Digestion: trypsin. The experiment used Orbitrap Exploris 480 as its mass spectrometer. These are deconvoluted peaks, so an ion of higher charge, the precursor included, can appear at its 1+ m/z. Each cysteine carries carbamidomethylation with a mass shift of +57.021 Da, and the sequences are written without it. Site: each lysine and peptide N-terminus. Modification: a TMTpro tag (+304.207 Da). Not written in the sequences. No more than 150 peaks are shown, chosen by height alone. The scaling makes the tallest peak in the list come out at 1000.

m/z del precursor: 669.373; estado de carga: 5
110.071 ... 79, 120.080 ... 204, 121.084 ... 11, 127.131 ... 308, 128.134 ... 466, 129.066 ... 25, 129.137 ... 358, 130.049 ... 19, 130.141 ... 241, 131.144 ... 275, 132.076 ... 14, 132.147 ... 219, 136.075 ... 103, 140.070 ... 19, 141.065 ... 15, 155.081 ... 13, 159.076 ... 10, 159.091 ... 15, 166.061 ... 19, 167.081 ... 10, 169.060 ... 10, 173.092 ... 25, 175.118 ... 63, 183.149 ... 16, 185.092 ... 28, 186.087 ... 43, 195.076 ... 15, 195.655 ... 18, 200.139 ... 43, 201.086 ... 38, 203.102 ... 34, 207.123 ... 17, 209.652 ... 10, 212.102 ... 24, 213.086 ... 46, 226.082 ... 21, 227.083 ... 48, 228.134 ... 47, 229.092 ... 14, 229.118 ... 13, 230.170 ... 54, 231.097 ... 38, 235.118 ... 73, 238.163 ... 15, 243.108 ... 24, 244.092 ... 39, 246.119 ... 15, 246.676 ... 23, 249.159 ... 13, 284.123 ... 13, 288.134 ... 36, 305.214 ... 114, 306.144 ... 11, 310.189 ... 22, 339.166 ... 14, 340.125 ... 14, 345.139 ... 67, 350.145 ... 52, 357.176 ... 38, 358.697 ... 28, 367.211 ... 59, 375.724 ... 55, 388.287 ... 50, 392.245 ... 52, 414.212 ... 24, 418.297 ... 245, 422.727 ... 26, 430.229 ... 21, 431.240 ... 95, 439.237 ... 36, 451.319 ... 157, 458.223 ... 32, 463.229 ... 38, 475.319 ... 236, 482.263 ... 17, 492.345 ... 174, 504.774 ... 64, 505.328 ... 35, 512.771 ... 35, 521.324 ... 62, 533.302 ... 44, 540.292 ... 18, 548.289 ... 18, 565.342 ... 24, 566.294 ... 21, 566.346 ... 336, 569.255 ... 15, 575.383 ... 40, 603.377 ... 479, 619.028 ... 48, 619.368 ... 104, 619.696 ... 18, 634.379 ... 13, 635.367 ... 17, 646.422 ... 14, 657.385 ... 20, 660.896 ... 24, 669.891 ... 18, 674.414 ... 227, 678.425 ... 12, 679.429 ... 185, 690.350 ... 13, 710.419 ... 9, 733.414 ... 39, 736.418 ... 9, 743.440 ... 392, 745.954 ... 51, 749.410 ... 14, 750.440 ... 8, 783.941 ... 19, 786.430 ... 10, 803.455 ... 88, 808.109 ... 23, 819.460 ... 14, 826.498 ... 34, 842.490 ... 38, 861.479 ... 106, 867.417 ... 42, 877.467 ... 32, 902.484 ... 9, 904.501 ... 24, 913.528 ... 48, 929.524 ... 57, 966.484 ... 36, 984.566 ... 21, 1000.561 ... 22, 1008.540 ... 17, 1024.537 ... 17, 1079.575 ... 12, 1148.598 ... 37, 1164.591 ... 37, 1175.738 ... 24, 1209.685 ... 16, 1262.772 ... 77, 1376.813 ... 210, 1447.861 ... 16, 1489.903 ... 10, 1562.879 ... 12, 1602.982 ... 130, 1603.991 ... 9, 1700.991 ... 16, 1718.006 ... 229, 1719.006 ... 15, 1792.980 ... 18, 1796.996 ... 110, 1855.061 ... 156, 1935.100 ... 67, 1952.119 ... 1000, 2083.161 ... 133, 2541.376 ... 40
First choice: LGQAETENLMPHDLINSKPISSAIR
Match confidence: 99%
Other contenders: n/a
PTMs: only the fixed ones
Formula: C133[13C]14H246N36[15N]4O45S
Backbone bonds with an ion: 18 of 24
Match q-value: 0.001
Measured neutral mass: 3341.829 Da
Residues whose order the peaks leave open: E7-L9, P19-I20, S21-I24
Annotation: y1 at 175.118, y5 at 533.302, y7 at 743.440, y8 at 1175.738, y9 at 1262.772, y10 at 1376.813, y11 at 1489.903, y12 at 1602.982, y13 at 1718.006, y14 at 1855.061, y14(3+) at 619.028, y15 at 1952.119, y16 at 2083.161, b1 at 418.297, b2 at 475.319, b3 at 603.377, b4 at 674.414, b5 at 803.455, b6 at 904.501, y13-NH3 at 1700.991, y15-NH3 at 1935.100, b4-NH3 at 657.385, b5-NH3 at 786.430, a3 at 575.383, a4 at 646.422, SA-H2O internal at 141.065, SA internal at 159.076, AE-CO internal at 173.092, GQ internal at 186.087, NL-CO internal at 200.139, AE internal at 201.086, ET-CO internal at 203.102, PH-CO internal at 207.123, ET-H2O internal at 213.086, EN-H2O internal at 226.082, NL internal at 228.134, DL internal at 229.118, ET internal at 231.097, PH internal at 235.118, EN internal at 244.092, ENL-H2O internal at 339.166, TEN internal at 345.139, PHD internal at 350.145, ENL internal at 357.176, TENL internal at 458.223, PHDL internal at 463.229, NSK internal at 634.379, PHDLIN internal at 690.350, immonium H at 110.071, intact tag at 305.214, reporter ion at 127.131, reporter ion at 128.134, reporter ion at 129.137, reporter ion at 130.141, reporter ion at 131.144, reporter ion at 132.147, y12 M+1 at 1603.991, y13 M+1 at 1719.006